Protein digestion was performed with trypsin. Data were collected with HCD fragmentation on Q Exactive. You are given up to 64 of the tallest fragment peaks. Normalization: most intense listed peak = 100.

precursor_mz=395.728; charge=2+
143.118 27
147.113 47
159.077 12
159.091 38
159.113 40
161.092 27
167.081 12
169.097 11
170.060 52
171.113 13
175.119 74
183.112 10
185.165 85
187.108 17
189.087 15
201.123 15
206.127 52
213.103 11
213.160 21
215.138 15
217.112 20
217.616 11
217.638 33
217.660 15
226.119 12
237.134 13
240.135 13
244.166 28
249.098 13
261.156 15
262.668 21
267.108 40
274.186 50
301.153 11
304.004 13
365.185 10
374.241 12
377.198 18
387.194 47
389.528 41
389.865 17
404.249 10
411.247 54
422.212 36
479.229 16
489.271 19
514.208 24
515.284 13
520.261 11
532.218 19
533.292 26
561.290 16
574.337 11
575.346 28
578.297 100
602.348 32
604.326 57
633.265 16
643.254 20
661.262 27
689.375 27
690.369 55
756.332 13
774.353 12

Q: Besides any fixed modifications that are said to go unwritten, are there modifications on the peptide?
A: No, none to report.

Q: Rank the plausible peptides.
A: VIVNSMK, probability 0.90

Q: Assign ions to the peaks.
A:
578.30,y5
185.17,a2
147.11,y1
213.16,b2
479.23,y4
365.19,y3

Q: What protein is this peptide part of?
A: Acid ceramidase (ASAH1, Q17QB3), residues 75 to 81.

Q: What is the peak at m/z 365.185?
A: mz=365.185; ion=y3; description=the last 3 residues (SMK), charge 1+